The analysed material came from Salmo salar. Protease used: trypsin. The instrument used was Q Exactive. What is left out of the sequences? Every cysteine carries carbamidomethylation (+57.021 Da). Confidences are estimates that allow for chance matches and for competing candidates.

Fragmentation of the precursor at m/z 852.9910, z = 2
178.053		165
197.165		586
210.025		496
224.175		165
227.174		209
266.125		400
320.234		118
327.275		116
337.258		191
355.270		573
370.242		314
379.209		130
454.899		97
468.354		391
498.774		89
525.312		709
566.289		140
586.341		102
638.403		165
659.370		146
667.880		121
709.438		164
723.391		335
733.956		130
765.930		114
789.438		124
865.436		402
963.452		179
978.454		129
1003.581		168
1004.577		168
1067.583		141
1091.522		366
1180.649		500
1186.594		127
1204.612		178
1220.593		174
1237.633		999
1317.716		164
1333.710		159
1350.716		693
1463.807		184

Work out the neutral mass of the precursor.
The calculation (m/z − 1.00728) × 2 returns 1703.967 Da.

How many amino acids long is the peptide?
Length: 15 residues.

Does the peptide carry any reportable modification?
Negative.

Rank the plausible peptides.
KLILGDNNQALHQLK [near certain]

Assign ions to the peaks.
525.312,y4
638.403,y5
709.438,y6
1237.633,y11
1350.716,y12
1463.807,y13
355.270,b3
468.354,b4
498.774,b9++
1067.583,b10
1180.649,b11
1317.716,b12
659.370,b12++
723.391,b13++
370.242,y3-H2O
1220.593,y11-NH3
1333.710,y12-NH3
224.175,b2-H2O
337.258,b3-H2O
327.275,a3
227.174,int(LI)
266.125,int(HQ)
379.209,int(LHQ)

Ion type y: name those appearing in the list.
y4, y5, y6, y11, y12 and y13.